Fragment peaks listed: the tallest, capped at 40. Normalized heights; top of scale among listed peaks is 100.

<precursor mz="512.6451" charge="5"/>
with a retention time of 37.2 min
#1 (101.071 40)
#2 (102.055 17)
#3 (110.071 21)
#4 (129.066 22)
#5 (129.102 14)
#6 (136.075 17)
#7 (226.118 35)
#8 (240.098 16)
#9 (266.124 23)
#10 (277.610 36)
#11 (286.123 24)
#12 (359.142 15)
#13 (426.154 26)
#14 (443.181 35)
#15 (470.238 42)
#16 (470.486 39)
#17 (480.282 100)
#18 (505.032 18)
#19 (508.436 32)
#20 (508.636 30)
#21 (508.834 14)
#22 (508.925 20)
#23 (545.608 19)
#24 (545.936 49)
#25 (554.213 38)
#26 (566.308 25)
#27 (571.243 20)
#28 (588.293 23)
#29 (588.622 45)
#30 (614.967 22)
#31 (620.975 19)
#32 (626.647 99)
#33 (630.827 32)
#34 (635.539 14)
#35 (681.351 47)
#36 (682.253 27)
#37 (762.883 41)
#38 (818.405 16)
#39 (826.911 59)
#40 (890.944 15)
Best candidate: HQC[+57.0215]QQPQQYTEGDKRVC[+57.0215]LQR
Reliability: firm
Modifications: carbamidomethylation on C3 and carbamidomethylation on C17
Formula: C104H167N37O35S2
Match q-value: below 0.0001
Order not shown by the fragments: H1-Q2, G12-D13, K14-R20
Ion assignments:
ion	m/z
immonium Q	101.07
immonium E	102.06
immonium H	110.07
immonium Y	136.08
internal QP	226.12
b2	266.12
b4^2+	277.61
b3	426.15
y7^2+	480.28
y12^3+	508.93
b4	554.21
y9^2+	566.31
y15^3+	626.65
y10^2+	630.83
y11^2+	681.35
y12^2+	762.88
y13-NH3^2+	818.41
y13^2+	826.91
y14^2+	890.94

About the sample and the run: Protease: trypsin. How were the spectra acquired? On Orbitrap Exploris 480, using HCD.